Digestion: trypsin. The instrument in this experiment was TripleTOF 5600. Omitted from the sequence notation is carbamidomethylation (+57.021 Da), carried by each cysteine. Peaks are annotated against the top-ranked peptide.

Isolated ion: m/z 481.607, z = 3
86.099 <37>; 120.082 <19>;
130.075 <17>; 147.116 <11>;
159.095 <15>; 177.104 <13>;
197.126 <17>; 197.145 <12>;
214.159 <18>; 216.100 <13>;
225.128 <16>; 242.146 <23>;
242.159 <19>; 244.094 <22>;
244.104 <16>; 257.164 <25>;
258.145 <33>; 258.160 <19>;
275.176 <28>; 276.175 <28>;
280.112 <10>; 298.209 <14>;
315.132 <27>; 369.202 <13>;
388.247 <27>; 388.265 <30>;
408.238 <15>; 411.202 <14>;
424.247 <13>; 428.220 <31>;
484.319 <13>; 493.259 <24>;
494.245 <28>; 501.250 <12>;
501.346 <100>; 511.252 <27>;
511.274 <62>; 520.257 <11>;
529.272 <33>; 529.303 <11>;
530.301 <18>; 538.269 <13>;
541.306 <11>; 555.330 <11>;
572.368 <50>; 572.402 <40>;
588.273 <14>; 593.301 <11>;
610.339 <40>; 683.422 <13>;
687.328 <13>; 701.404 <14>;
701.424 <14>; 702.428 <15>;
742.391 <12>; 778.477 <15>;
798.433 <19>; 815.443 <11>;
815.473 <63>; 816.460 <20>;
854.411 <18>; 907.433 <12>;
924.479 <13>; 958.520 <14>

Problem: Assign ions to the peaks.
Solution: [(147.116, "y1 +K"), (275.176, "y2 +Q"), (388.265, "y3 +I"), (501.346, "y4 +L"), (572.368, "y5 +A"), (701.424, "y6 +E"), (815.473, "y7 +N"), (408.238, "y7++"), (242.146, "b2 +QI"), (529.272, "b4 +WT"), (742.391, "b6 +VN"), (257.164, "y2-H2O"), (258.145, "y2-NH3"), (484.319, "y4-NH3"), (683.422, "y6-H2O"), (798.433, "y7-NH3"), (225.128, "b2-NH3"), (411.202, "b3-NH3"), (511.274, "b4-H2O"), (610.339, "b5-H2O"), (854.411, "b7-NH3"), (924.479, "b8-H2O"), (214.159, "a2"), (216.100, "internal-NE-CO"), (244.094, "internal-NE"), (315.132, "internal-NEA"), (428.220, "internal-NEAL"), (501.250, "internal-WTVN"), (86.099, "Imm-L/I"), (159.095, "Imm-W")]

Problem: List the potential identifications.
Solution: QIWTVNEALIQK (confident)

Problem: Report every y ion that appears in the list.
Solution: y1, y2, y3, y4, y5, y6 and y7.